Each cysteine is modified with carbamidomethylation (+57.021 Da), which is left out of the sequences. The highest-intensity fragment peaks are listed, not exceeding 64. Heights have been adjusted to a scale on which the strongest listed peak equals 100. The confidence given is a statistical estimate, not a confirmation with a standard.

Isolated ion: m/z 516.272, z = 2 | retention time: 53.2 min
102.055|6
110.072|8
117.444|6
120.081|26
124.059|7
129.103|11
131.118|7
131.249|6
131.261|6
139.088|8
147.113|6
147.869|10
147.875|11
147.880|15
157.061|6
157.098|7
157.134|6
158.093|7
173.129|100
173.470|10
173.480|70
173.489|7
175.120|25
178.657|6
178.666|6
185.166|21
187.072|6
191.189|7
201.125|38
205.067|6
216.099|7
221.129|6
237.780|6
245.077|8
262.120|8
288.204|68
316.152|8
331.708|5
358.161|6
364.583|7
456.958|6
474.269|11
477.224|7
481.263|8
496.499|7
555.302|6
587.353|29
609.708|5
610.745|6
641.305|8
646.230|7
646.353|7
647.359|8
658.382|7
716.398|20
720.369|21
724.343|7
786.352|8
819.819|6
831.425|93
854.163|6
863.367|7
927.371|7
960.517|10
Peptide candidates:
  SLDEIADLR | 99%
Calculated mass: 1030.5295 Da
Explained intensity: 47%
Cleavages seen: 6 of 8
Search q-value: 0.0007
Source protein: Tyrosine--tRNA ligase (tyrS, Q72DH6)
Position in protein: 267-275
Precursor neutral mass: 1030.529 Da
Marked peaks:
102.055|6 [E immonium]
110.072|8 [unknown]
117.444|6 [unknown]
120.081|26 [unknown]
124.059|7 [unknown]
129.103|11 [unknown]
131.118|7 [unknown]
131.249|6 [unknown]
131.261|6 [unknown]
139.088|8 [unknown]
147.113|6 [unknown]
147.869|10 [unknown]
147.875|11 [unknown]
147.880|15 [unknown]
157.061|6 [unknown]
157.098|7 [unknown]
157.134|6 [unknown]
158.093|7 [y1-NH3]
173.129|100 [a2]
173.470|10 [unknown]
173.480|70 [unknown]
173.489|7 [unknown]
175.120|25 [y1]
178.657|6 [unknown]
178.666|6 [unknown]
185.166|21 [unknown]
187.072|6 [internal AD]
191.189|7 [unknown]
201.125|38 [b2]
205.067|6 [unknown]
216.099|7 [unknown]
221.129|6 [unknown]
237.780|6 [unknown]
245.077|8 [internal DE]
262.120|8 [unknown]
288.204|68 [y2]
316.152|8 [b3]
331.708|5 [unknown]
358.161|6 [internal LDE]
364.583|7 [unknown]
456.958|6 [unknown]
474.269|11 [y4]
477.224|7 [unknown]
481.263|8 [unknown]
496.499|7 [unknown]
555.302|6 [unknown]
587.353|29 [y5]
609.708|5 [unknown]
610.745|6 [unknown]
641.305|8 [unknown]
646.230|7 [unknown]
646.353|7 [unknown]
647.359|8 [unknown]
658.382|7 [unknown]
716.398|20 [y6]
720.369|21 [unknown]
724.343|7 [unknown]
786.352|8 [unknown]
819.819|6 [unknown]
831.425|93 [y7]
854.163|6 [unknown]
863.367|7 [unknown]
927.371|7 [unknown]
960.517|10 [unknown]

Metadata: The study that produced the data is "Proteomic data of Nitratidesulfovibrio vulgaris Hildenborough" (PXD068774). Organism of origin: Nitratidesulfovibrio vulgaris str. Hildenborough. Cell pellets freeze-thaw lysed, deoxycholate, DTT/IAA, in-solution trypsin digestion, BSA spike, C18 ziptip desalting; nanoLC C18 120-min gradient, Orbitrap Fusion positive mode, CID MS2 in ion trap, label-free. Protein cleavage by trypsin. MS instrument: Orbitrap Fusion | fragmentation: HCD.